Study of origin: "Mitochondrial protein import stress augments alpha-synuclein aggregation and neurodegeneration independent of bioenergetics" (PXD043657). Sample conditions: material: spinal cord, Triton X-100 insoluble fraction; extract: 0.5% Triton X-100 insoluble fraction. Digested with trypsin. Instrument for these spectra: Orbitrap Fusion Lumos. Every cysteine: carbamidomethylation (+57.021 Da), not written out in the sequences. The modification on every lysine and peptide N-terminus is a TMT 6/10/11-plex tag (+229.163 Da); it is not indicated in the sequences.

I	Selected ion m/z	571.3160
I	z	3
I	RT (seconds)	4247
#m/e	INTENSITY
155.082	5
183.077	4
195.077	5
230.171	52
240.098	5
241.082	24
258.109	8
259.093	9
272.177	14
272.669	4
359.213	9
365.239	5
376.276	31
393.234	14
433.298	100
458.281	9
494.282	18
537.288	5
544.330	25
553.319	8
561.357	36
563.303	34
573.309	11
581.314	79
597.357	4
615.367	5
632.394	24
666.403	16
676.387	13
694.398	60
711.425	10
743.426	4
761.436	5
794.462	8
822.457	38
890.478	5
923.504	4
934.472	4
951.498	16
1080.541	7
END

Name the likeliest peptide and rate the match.
YTSLQEEAQGK (99%)

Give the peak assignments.
230.171 (cleaved tag); 240.098 (internal QE-H2O); 241.082 (internal EE-H2O); 258.109 (internal QE); 259.093 (internal EE); 272.669 (y3-NH3^2+); 365.239 (a1); 376.276 (y1); 393.234 (b1); 433.298 (y2); 494.282 (b2); 544.330 (y3-NH3); 553.319 (a3); 561.357 (y3); 563.303 (b3-H2O); 581.314 (b3); 615.367 (y4-NH3); 632.394 (y4); 666.403 (a4); 676.387 (b4-H2O); 694.398 (b4); 743.426 (y5-H2O); 761.436 (y5); 794.462 (a5); 822.457 (b5); 890.478 (y6); 923.504 (a6); 934.472 (b6-NH3); 951.498 (b6); 1080.541 (b7)

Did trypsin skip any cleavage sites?
Missed cleavages: none.